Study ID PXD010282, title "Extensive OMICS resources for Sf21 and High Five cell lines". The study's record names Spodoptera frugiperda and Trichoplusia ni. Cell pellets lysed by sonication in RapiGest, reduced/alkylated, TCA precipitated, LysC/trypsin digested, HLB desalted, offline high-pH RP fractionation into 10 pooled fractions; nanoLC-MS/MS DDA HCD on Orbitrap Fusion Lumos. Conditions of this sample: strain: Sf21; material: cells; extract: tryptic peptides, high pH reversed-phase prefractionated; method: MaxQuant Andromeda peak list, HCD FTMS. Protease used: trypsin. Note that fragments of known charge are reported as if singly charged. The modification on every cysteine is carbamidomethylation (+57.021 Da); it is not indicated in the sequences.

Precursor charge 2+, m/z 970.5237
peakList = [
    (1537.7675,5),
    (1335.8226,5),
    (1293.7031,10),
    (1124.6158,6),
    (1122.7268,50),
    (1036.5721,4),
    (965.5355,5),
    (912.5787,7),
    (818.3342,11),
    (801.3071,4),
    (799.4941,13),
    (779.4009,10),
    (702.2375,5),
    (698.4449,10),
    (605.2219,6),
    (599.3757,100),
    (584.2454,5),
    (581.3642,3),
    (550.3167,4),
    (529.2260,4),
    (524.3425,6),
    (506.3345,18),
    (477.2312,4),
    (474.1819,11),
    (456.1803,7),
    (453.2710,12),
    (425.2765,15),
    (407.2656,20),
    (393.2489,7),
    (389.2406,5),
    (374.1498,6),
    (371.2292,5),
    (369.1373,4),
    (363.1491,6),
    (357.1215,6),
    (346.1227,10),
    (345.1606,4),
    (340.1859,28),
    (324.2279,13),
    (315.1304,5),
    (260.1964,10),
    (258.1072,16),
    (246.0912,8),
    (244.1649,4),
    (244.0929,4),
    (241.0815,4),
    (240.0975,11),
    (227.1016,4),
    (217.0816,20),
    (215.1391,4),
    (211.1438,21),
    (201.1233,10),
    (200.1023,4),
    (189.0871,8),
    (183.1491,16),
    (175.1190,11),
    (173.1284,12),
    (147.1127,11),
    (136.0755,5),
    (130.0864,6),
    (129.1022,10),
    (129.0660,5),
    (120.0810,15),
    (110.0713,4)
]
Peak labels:
m/z 147.1127: y1 +K
m/z 260.1964: y2 +I
m/z 389.2406: y3 +E
m/z 599.3757: y5 +PL
m/z 698.4449: y6 +V
m/z 799.4941: y7 +T
m/z 912.5787: y8 +I
m/z 1335.8226: y12
m/z 217.0816: b2 +SE
m/z 346.1227: b3 +E
m/z 474.1819: b4 +Q
m/z 605.2219: b5 +M
m/z 818.3342: b7 +NV
m/z 129.1022: y1-H2O
m/z 130.0864: y1-NH3
m/z 371.2292: y3-H2O
m/z 581.3642: y5-H2O
m/z 702.2375: b6-NH3
m/z 801.3071: b7-NH3
m/z 189.0871: a2
m/z 173.1284: internal TV-CO
m/z 183.1491: internal PI-CO
m/z 201.1233: internal TV
m/z 211.1438: internal PI
m/z 215.1391: internal IT
m/z 240.0975: internal EQ-H2O
m/z 246.0912: internal MN
m/z 258.1072: internal EQ
m/z 324.2279: internal PII
m/z 340.1859: internal PLE
m/z 345.1606: internal MNV
m/z 374.1498: internal QMN
m/z 425.2765: internal PIIT
m/z 453.2710: internal PLEI
m/z 524.3425: internal PIITV
Interpretation: SEEQMNVPIITVPLEIK, probability 0.99
Theoretical neutral mass: 1939.0336 Da
Backbone bonds with an ion: 12 of 16
Source protein: Uncharacterized protein LOC118273307 isoform X1 (LOC118273307, A0A9R0EC85)
Protein's organism: Spodoptera frugiperda